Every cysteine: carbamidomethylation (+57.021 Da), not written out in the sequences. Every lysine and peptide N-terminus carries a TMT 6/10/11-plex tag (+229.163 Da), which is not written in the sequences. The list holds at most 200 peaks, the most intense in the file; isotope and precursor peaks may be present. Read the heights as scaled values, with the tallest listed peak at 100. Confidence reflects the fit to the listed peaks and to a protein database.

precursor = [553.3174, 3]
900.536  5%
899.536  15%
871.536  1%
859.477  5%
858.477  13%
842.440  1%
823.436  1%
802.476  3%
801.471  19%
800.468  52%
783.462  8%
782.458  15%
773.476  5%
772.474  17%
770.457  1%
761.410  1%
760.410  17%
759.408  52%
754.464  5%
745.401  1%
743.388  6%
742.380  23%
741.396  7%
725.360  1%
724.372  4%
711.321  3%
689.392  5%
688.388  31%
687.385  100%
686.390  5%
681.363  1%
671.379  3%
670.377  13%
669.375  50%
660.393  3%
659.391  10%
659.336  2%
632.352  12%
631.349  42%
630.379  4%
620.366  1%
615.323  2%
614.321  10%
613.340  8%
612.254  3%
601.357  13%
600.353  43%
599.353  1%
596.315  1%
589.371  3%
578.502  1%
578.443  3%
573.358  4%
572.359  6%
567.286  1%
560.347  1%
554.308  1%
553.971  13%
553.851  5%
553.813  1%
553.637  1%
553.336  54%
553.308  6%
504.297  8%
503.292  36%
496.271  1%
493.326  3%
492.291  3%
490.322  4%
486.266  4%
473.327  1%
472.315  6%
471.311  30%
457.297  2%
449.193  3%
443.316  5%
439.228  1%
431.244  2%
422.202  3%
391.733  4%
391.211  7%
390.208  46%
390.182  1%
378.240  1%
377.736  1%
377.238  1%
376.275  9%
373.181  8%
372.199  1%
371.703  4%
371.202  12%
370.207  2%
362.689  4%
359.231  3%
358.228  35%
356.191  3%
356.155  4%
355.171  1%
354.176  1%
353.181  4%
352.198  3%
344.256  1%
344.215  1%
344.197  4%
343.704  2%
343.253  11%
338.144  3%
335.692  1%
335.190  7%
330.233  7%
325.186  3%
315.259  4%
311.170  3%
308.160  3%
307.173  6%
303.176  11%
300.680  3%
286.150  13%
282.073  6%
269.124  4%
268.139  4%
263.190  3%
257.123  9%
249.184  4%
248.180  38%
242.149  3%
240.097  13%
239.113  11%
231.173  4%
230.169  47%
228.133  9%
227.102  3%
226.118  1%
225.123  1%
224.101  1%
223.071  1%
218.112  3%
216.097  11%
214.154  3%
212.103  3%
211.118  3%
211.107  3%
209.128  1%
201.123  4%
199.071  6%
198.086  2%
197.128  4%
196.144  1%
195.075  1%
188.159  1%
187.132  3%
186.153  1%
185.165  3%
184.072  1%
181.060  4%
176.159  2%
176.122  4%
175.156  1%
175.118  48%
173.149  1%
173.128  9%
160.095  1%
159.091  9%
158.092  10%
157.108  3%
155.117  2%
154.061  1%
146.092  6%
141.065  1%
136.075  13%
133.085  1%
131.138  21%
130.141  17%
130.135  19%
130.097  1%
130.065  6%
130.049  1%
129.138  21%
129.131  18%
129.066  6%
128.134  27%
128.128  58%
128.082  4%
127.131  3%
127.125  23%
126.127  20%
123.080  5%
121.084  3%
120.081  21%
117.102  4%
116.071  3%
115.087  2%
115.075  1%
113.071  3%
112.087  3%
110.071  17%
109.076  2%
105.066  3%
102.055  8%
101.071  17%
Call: QLESLVQQLSQR
Probability correct: 99%
Other candidates: none
Modifications: only the fixed ones; Chemical formula: C68[13C]4H125N20[15N]O23; Calculated mass: 1656.9362 Da; Bonds covered: 11 of 11; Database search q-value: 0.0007; Observed mass: 1656.930 Da; Residues whose order the peaks leave open: none
Explained peaks:
- 687.385: b4
- 128.128: tag reporter
- 800.468: b5
- 759.408: y6
- 669.375: b4-H2O
- 175.118: y1
- 230.169: whole tag
- 390.208: y3
- 600.353: b3
- 631.349: y5
- 503.292: y4
- 358.228: b1
- 688.388: b4 13C
- 471.311: b2
- 128.134: tag reporter
- 127.125: tag reporter
- 742.380: y6-NH3
- 129.138: tag reporter
- 131.138: tag reporter
- 126.127: tag reporter
- 130.135: tag reporter
- 801.471: b5 13C
- 129.131: tag reporter
- 130.141: tag reporter
- 760.410: y6 13C
- 772.474: a5
- 101.071: imm(Q)
- 782.458: b5-H2O
- 899.536: b6
- 601.357: b3 13C
- 670.377: b4-H2O 13C
- 286.150: y2-NH3
- 858.477: y7
- 371.202: y6-H2O++
- 632.352: y5 13C
- 216.097: internal SQ
- 303.176: y2
- 158.092: y1-NH3
- 659.391: a4
- 614.321: y5-NH3
- 173.128: internal SL-CO
- 257.123: internal QQ
- 228.133: internal VQ
- 373.181: y3-NH3
- 613.340: y5-H2O
- 783.462: b5-H2O 13C
- 102.055: imm(E)
- 504.297: y4 13C
- 330.233: a1
- 741.396: y6-H2O
- 391.211: y3 13C
- 572.359: a3
- 743.388: y6-NH3 13C
- 472.315: b2 13C
- 307.173: y5-H2O++
- 900.536: b6 13C
- 689.392: b4 13C2
- 773.476: a5 13C
- 859.477: y7 13C
- 443.316: a2
- 201.123: internal SL
- 486.266: y4-NH3
- 371.703: y6-H2O++ 13C
- 176.122: y1 13C
- 231.173: whole tag 13C
- 573.358: a3 13C
- 671.379: b4-H2O 13C2
- 157.108: y1-H2O
- 112.087: imm(R-NH3)
- 356.191: internal VQQ
- 242.149: internal QL
- 214.154: internal QL-CO
- 802.476: b5 13C2
- 660.393: a4 13C
- 359.231: b1 13C
- 127.131: tag reporter
- 198.086: internal SQ-H2O
- 615.323: y5-NH3 13C
- 370.207: internal QQL
- 761.410: y6 13C2
- 871.536: a6
- 372.199: y3-H2O

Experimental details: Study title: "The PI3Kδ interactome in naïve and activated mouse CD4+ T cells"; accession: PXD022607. The sample comes from Mus musculus. The sample: material: CD4+ T cell blasts; extract: streptavidin affinity purification; mixed: p110δ-AviTag vs control pull-down, unstimulated vs TCR-stimulated. The digesting enzyme was trypsin. Tandem mass spectra were obtained on Q Exactive Plus by means of HCD fragmentation.